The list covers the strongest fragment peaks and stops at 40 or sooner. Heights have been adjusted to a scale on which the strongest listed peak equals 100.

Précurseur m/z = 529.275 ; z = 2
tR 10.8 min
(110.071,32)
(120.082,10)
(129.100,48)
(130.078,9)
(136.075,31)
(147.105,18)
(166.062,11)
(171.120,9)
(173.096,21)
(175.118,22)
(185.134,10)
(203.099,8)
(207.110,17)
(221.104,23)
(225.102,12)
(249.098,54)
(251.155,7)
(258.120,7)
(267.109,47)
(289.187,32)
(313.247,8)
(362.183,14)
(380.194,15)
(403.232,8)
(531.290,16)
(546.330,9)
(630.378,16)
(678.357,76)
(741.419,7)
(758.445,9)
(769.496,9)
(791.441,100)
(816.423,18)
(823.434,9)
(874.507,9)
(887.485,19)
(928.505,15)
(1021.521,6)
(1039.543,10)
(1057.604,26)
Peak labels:
  175.118 y1
  403.232 y3
  531.290 y4
  678.357 y5
  791.441 y6
  928.505 y7
  267.109 b2
  380.194 b3
  249.098 b2-18
  362.183 b3-18
  110.071 imm. H
  120.082 imm. F
Top candidate: EHLFQVER
Estimated confidence: 0.99
Could also be: none
Modifications: none
Share of listed intensity explained: 50%
Backbone bonds with an ion: 6 of 7
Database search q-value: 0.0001
Observed mass: 1056.535 Da

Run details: Digestion: trypsin.